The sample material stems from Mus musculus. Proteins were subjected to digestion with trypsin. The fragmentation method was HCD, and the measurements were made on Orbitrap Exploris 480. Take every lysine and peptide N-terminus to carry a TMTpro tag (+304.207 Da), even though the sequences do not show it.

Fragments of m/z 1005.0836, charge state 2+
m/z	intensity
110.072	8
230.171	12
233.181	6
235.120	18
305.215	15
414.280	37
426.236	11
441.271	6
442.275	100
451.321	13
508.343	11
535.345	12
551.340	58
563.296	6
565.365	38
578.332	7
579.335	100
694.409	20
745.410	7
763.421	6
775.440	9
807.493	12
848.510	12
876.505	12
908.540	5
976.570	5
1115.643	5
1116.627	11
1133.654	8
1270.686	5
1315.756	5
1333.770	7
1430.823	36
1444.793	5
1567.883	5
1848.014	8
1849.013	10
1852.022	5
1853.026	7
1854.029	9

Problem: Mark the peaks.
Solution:
110.072,H immonium
235.120,int. HP
305.215,tag ion
414.280,a1+
426.236,int. PSIQ
442.275,b1+
451.321,y1+
508.343,y2+
551.340,a2+
565.365,y3+
579.335,b2+
694.409,y4+
745.410,b4-H2O+
763.421,b4+
775.440,y12-H2O++
807.493,y5+
848.510,a5+
876.505,b5+
908.540,y6+
1115.643,y8-H2O+
1116.627,y8-NH3+
1133.654,y8+
1315.756,b9+
1333.770,y10+
1430.823,y11+
1444.793,b10+
1567.883,y12+

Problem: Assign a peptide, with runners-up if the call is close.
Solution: HHPSIQPTLEGGK
Match confidence: 99%